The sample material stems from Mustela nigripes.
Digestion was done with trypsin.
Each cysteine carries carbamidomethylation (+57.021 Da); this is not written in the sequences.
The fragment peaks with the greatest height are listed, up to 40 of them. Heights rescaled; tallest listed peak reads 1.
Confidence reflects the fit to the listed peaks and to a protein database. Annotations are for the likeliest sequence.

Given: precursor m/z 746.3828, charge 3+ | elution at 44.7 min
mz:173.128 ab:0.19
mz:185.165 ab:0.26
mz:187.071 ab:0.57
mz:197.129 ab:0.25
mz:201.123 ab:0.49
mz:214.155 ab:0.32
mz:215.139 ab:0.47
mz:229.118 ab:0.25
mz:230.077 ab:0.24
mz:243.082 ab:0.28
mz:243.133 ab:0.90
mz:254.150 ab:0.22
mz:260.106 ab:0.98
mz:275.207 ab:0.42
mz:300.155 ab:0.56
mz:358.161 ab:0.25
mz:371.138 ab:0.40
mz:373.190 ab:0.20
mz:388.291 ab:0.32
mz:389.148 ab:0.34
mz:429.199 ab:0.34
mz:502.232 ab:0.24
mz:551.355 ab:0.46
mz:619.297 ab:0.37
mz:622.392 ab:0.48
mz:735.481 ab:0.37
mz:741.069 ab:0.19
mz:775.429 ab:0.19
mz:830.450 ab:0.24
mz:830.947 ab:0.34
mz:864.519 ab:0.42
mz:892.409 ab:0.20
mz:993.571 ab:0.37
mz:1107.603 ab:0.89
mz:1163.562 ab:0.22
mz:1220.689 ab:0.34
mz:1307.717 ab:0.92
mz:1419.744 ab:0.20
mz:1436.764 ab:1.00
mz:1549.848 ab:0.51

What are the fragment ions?
173.128 (SL-CO internal); 187.071 (b2); 201.123 (SL internal); 215.139 (LE-CO internal); 229.118 (DL internal); 243.133 (LE internal); 260.106 (MQ internal); 275.207 (y2); 300.155 (b3); 358.161 (DLE internal); 371.138 (EMQ-H2O internal); 373.190 (MQI internal); 388.291 (y3); 389.148 (EMQ internal); 429.199 (b4); 502.232 (LEMQ internal); 551.355 (y4); 622.392 (y5); 735.481 (y6); 775.429 (y13++); 830.450 (y14-H2O++); 830.947 (y14-NH3++); 864.519 (y7); 1107.603 (y9); 1220.689 (y10); 1307.717 (y11); 1419.744 (y12-NH3); 1436.764 (y12); 1549.848 (y13)

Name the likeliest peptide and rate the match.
{"ADLEMQIESLNEELAYLKK": "99%"}

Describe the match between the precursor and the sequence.
The calculated m/z comes out at 746.3838, for an error of -1.4 ppm.

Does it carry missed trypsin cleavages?
1 skipped, after K18.

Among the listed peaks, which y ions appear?
y2, y3, y4, y5, y6, y7, y9, y10, y11, y12 and y13.